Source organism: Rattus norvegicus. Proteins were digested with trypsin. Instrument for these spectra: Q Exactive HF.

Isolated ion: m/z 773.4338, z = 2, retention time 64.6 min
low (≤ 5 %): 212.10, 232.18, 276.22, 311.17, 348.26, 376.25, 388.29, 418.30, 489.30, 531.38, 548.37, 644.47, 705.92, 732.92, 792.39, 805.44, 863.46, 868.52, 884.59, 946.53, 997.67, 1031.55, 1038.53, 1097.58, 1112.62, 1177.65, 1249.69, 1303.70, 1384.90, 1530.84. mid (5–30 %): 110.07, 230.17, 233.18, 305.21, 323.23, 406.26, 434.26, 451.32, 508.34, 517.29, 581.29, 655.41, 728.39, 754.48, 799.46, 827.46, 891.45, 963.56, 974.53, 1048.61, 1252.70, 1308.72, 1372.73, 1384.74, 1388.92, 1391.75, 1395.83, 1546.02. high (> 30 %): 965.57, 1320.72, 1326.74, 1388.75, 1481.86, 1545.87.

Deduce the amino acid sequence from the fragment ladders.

For the precursor at m/z 773.4338 in charge state 2+, the neutral mass is 1544.853 Da.

y series read C-terminus first; origin at water plus a proton (19.018):
y1 451.32: +432.30 = K(+304.21)
y2 508.34: +57.02 = G
y3 655.41: +147.07 = F
y4 754.48: +99.07 = V
y5 868.52: +114.04 = N
y6 965.57: +97.05 = P
y7 1112.62: +147.05 = M(+15.99)
Spacing between the final y ion and MH+: 433.24 = E with the terminal +304.21

Starting from a proton (1.007), the b series reads from the N-terminus:
b1 434.26: +433.25 = E with the terminal +304.21
b2 581.29: +147.03 = M(+15.99)
b4 792.39: +211.10 = maybe N + P; order not shown
b5 891.45: +99.06 = V
b6 1038.53: +147.08 = F
Delta mass, final b ion to full peptide (MH+ minus water): 489.32 = maybe G + K(+304.21); order not shown

With a calculated mass of 1544.852 Da, [TMTpro]-EM[Oxidation]PNVFGK[TMTpro] is the matched peptide.

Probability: 99%
Peak assignments: y1 (451.32) | y2 (508.34) | y3 (655.41) | y4 (754.48) | y5 (868.52) | y6 (965.57) | y7 (1112.62) | b1 (434.26) | b2 (581.29) | b4 (792.39) | b5 (891.45) | b6 (1038.53) | y7-CH4SO (1048.61) | b2-CH4SO (517.29) | b4-CH4SO (728.39) | b5-CH4SO (827.46) | b6-CH4SO (974.53) | b7-CH4SO (1031.55) | a1 (406.26) | a5 (863.46) | p (1545.87) | int PNV (311.17) | whole tag (305.21)